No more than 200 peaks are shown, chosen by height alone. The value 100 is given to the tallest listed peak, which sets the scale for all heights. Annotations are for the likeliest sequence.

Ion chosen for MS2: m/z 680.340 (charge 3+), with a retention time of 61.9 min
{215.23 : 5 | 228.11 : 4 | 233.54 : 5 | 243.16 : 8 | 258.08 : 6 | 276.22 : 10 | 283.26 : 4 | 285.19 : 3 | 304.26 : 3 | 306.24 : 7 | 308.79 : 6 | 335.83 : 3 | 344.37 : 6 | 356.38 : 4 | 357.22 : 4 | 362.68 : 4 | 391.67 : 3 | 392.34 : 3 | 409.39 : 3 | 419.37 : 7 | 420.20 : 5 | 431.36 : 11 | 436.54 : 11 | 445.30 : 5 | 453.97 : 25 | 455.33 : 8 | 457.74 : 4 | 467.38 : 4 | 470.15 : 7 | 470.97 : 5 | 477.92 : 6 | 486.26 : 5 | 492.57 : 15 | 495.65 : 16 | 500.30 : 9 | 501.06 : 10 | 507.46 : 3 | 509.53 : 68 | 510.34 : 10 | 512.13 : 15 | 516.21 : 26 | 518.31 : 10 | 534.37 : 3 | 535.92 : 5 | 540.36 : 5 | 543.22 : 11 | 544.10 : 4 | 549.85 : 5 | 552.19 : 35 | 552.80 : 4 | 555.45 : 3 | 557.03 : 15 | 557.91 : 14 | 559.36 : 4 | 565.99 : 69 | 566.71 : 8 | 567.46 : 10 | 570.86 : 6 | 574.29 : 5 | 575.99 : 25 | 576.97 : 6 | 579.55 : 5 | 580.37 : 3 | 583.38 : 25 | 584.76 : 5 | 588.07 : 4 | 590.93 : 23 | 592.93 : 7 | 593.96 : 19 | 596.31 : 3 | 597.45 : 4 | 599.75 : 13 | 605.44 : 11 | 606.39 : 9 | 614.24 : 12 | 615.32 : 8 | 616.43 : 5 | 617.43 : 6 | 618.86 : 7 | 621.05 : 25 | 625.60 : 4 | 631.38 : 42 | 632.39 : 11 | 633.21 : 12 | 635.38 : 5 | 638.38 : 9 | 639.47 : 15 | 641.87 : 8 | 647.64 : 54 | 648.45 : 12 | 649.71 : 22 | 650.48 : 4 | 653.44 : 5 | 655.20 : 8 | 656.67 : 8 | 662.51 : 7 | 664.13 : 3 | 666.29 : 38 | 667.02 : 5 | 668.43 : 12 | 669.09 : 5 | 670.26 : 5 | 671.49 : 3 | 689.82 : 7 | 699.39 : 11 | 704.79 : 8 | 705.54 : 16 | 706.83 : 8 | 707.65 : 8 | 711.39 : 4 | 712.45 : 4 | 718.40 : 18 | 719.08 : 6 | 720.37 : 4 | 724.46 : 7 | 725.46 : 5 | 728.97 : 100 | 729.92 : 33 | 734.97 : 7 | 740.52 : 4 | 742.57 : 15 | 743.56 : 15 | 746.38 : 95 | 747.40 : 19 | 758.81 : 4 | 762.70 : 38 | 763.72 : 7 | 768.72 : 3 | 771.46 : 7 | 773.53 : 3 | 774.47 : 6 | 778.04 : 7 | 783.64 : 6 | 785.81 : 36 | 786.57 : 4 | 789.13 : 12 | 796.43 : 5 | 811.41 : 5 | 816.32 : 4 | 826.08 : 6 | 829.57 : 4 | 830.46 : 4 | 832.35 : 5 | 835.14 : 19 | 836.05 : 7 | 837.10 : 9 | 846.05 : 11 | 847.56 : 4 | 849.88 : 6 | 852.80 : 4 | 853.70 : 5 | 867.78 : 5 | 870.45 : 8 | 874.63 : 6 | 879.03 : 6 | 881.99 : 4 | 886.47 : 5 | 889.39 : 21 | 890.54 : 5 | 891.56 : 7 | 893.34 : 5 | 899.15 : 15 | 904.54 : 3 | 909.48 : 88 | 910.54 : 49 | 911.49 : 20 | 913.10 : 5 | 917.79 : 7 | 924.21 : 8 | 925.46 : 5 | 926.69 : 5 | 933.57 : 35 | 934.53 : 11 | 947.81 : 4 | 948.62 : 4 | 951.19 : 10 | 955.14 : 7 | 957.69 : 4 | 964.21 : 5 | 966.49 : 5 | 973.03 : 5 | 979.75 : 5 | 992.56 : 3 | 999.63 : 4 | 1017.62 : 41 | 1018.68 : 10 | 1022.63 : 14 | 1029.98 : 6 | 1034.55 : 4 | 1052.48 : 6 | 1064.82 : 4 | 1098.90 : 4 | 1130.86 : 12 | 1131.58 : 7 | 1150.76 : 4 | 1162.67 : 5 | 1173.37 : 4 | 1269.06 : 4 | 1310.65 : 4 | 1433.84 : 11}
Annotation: 306.24 -> y2, 419.37 -> y3, 500.30 -> b9-H2O(2+), 509.53 -> b9(2+), 512.13 -> y8(2+), 516.21 -> y4, 557.03 -> b10-H2O(2+), 565.99 -> b10(2+), 575.99 -> y9(2+), 631.38 -> y5, 632.39 -> y5 iso1, 638.38 -> b11-H2O(2+), 647.64 -> b11(2+), 724.46 -> b7-H2O, 742.57 -> b7, 746.38 -> y6, 747.40 -> y6 iso1, 762.70 -> b13(2+), 889.39 -> b8, 890.54 -> b8 iso1, 909.48 -> y7, 910.54 -> y7 iso1, 1017.62 -> b9, 1018.68 -> b9 iso1, 1022.63 -> y8
Peptide candidates:
* LHGALSYFQLYDDPLMR - very high, 99%
Modifications: none; Matched intensity: 34%; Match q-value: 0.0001; Measured neutral mass: 2037.998 Da; Residues the ladder does not order: L1-Y7, M16-R17

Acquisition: Species: Trypanosoma brucei brucei TREU927. Sample details: strain: TREU927; material: affinity-purified mitoribosomal small subunit assembly intermediate. The proteins were cleaved with trypsin. Data acquired on LTQ Orbitrap Elite. Expect fragment mass errors of up to 0.5 m/z.